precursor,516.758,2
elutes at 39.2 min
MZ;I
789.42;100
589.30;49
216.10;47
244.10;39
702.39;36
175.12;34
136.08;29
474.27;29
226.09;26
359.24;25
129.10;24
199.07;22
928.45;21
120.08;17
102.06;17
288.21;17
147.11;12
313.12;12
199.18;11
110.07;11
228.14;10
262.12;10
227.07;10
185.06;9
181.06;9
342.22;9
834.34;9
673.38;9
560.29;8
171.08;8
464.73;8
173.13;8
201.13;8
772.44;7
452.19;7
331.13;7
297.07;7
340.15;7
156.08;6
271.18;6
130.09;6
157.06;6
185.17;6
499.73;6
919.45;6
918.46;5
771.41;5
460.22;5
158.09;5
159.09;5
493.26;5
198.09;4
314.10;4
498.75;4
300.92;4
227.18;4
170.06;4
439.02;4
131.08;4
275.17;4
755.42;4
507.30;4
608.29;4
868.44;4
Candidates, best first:
1) NESLDDALR (0.99)
Modifications: none; From protein: Small ribosomal subunit protein bS21 (rpsU, A0A2R8A0P5); Organism: Carnobacterium divergens
Annotated peaks:
789.42,y7
589.30,y5
216.10,a2
244.10,b2
702.39,y6
175.12,y1
474.27,y4
226.09,b2-H2O
359.24,y3
102.06,Imm-E
288.21,y2
313.12,b3-H2O
227.07,b2-NH3
173.13,int(SL-CO)
201.13,int(SL)
331.13,b3
271.18,y2-NH3
918.46,y8
771.41,y7-H2O
158.09,y1-NH3
314.10,b3-NH3

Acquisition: Recorded for this sample: material: bacterial cells; medium: meat simulation medium; time: exponential growth phase. Enzymatic digestion was performed using trypsin. Acquired on Q Exactive HF-X with HCD.